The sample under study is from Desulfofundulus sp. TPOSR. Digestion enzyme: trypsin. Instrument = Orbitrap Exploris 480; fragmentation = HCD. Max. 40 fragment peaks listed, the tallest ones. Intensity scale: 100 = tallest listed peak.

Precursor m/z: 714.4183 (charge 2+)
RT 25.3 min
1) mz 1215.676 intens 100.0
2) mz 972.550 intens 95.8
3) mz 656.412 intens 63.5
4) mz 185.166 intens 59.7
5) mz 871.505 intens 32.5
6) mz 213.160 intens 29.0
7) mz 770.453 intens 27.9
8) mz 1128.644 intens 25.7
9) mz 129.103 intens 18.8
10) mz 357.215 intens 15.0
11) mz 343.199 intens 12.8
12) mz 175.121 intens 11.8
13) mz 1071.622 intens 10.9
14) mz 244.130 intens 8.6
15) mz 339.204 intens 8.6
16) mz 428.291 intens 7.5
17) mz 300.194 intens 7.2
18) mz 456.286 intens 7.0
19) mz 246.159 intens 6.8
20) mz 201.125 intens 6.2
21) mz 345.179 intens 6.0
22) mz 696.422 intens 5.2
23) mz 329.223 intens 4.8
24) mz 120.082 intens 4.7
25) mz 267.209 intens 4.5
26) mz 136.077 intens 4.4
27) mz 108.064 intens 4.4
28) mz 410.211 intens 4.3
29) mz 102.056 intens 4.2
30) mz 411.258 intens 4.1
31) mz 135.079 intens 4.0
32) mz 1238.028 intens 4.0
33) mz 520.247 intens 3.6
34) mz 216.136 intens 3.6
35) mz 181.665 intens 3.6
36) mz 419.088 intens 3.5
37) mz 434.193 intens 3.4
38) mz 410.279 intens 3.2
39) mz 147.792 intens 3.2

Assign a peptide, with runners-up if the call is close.
VISGVTTNPSLIAR (prob. 99%)

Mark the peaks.
175.12 is y1 | 185.17 is a2 | 201.13 is IS internal | 213.16 is b2 | 244.13 is SGV internal | 246.16 is y2 | 300.19 is b3 | 339.20 is b4-H2O | 345.18 is SGVT internal | 357.22 is b4 | 428.29 is a5 | 456.29 is b5 | 656.41 is y6 | 770.45 is y7 | 871.51 is y8 | 972.55 is y9 | 1071.62 is y10 | 1128.64 is y11 | 1215.68 is y12

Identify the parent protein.
Probable transaldolase (fsa, A0A6N7IUA9, Desulfofundulus thermobenzoicus), residues 21 to 34; the same sequence is also encoded elsewhere (other genes: 1).

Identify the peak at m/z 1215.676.
m/z: 1215.676 | Ion: y12 | Description: the last 12 residues (SGVTTNPSLIAR), charge 1+

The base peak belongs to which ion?
m/z 1215.676 is assigned as y12, that is, the last 12 residues (SGVTTNPSLIAR), charge 1+.

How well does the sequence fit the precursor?
A theoretical m/z of 714.4145 puts the error at +5.4 ppm.